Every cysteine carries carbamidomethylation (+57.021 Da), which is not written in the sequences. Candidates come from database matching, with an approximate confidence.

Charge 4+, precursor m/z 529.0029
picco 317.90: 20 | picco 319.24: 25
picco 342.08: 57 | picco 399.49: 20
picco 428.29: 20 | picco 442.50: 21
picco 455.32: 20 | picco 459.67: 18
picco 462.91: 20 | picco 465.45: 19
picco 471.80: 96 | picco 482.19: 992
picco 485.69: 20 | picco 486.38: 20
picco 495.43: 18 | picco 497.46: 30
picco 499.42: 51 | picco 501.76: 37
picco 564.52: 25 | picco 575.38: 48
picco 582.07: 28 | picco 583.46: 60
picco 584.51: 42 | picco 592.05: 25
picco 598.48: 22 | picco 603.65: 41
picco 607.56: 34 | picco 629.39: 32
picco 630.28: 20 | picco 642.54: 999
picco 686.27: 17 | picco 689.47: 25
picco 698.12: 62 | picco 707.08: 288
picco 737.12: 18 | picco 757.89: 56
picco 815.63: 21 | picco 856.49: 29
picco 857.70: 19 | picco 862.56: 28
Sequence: STPSQVTPAEEKDGHSPMSK (prob. 0.60)
Precursor neutral mass: 2111.982 Da
Assigned peaks: y13 3+ (471.80), y18 3+ (642.54), y13 2+ (707.08)

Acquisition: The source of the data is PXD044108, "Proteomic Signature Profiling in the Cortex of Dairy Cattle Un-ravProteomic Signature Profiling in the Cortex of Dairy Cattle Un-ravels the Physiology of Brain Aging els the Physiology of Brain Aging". The biological material was derived from Bos taurus. Sample conditions: material: brain cortex; health: healthy; treatment: aged (16-24 years). Digestion: trypsin. Fragmentation was carried out by CID, with LTQ Orbitrap as the instrument. MS2 resolution: low (0.5 m/z tolerance).